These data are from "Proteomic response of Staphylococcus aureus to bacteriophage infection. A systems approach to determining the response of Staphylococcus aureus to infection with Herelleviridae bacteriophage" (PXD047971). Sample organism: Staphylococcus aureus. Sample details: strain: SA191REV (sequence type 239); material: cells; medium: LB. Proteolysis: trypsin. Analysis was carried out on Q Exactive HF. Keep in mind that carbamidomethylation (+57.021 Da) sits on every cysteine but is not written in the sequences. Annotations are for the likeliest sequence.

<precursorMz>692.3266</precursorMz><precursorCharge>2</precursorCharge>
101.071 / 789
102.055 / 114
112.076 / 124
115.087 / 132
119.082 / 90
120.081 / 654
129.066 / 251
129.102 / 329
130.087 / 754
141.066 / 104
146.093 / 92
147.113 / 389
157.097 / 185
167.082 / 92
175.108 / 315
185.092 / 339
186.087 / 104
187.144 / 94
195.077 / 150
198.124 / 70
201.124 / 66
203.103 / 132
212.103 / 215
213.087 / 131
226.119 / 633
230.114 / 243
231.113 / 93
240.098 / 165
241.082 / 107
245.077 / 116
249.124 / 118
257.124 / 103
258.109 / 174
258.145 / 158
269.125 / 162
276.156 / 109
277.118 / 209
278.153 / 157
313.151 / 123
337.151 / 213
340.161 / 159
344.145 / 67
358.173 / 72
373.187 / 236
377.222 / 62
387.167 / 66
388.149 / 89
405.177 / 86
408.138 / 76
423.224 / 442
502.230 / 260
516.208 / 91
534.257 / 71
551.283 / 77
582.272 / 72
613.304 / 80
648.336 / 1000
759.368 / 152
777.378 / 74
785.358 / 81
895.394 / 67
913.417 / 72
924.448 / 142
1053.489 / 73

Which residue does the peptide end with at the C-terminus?
Lysine [K].

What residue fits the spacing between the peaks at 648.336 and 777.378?
Observed difference: 129.042. Matching residue: glutamate (E). Residue mass: 129.043.

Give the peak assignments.
648.336 y5, 101.071 imm Q, 130.087 y1-NH3, 120.081 imm F, 226.119 internal PQ, 423.224 y3, 147.113 y1, 185.092 b2-H2O, 129.102 y1-H2O, 175.108 a2, 502.230 internal FEPQ, 230.114 internal TQ, 373.187 internal PQF, 212.103 internal TQ-H2O, 277.118 internal EF, 258.109 internal QE, 240.098 internal QE-H2O, 258.145 y2-H2O, 759.368 y6-H2O, 924.448 y7, 203.103 b2, 313.151 b3-H2O, 249.124 internal EF-CO, 102.055 imm E, 276.156 y2, 405.177 internal QEF, 551.283 y4, 777.378 y6, 1053.489 y8, 582.272 y9-H2O^2, 534.257 y4-NH3, 198.124 internal PQ-CO, 387.167 internal QEF-H2O

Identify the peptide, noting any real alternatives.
{"TTQEFEPQFEK": 0.99}

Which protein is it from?
Ribonucleoside-diphosphate reductase (rir1, Q9Z5C8), residues 550 to 560; it is shared, with other genes numbering 4.

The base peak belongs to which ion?
That peak, m/z 648.336, is y5: the last 5 residues (PQFEK), charge 1+.